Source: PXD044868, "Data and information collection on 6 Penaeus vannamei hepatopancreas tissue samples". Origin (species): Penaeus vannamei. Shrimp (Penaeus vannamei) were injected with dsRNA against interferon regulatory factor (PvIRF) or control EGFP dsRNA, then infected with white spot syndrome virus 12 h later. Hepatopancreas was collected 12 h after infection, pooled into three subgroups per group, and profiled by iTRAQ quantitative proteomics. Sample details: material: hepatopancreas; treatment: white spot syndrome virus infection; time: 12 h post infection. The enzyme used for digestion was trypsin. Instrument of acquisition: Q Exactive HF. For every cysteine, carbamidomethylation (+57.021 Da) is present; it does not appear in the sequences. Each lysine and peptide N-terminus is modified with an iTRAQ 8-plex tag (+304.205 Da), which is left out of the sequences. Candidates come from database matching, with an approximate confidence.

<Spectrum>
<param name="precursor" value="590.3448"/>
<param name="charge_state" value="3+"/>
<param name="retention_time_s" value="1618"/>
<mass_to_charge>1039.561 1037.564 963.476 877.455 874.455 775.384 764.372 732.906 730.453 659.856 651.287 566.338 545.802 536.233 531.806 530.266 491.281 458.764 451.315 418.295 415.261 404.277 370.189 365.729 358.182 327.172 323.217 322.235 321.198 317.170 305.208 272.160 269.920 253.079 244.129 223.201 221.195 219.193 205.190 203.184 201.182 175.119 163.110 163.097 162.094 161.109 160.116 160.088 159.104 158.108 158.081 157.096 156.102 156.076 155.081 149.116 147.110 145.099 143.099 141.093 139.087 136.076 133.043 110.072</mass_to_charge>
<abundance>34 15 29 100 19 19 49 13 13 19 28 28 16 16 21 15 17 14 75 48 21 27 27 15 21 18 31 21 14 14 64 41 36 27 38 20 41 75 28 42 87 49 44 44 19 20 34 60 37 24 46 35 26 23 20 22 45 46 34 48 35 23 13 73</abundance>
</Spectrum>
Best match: RTPAVTCLDK (prob. 90%)
Modifications: only the fixed ones; Error: -0.1 ppm; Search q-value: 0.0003; Taxon: Penaeus vannamei; Measured neutral mass: 1768.013 Da
Assignments: [(451.315, "y1+"), (566.338, "y2+"), (1039.561, "y6+"), (730.453, "b4+"), (365.729, "b4++"), (415.261, "b5++"), (545.802, "b7++"), (659.856, "b9++"), (133.043, "immonium C(cam)"), (305.208, "tag ion")]